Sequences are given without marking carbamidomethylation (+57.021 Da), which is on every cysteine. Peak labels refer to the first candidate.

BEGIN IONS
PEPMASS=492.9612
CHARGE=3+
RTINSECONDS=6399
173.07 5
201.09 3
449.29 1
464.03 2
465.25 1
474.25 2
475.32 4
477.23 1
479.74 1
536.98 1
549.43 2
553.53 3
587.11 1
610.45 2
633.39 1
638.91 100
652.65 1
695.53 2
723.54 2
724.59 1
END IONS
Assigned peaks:
a2: 173.07
b2: 201.09
y12+++: 464.03
y9++: 553.53
y11++: 638.91
y12++: 695.53
Plausible peptides:
1) SLGNFILVHDIIK[Label:13C(6)15N(2)] - near certain
Modifications: a heavy SILAC label on K13
Formula: C63[13C]6H113N15[15N]2O18
Calculated mass: 1475.8591 Da
Precursor error: +1.8 ppm
Backbone bonds with an ion: 3 of 12
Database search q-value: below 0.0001
Protein: Cysteine--tRNA ligase (cysS, A6QEI2)
Location: 269-281
Organism: Staphylococcus aureus
Residues the ladder does not order: G3-N4, F5-K13

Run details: The sample originates from Staphylococcus aureus subsp. aureus str. Newman. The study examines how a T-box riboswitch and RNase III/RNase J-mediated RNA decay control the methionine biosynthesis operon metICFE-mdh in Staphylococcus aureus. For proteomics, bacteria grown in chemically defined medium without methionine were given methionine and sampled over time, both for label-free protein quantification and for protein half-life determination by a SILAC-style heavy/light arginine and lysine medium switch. The proteins were cleaved with trypsin. Fragmentation type: CID. Fragment masses are of low resolution, good to about 0.5 m/z.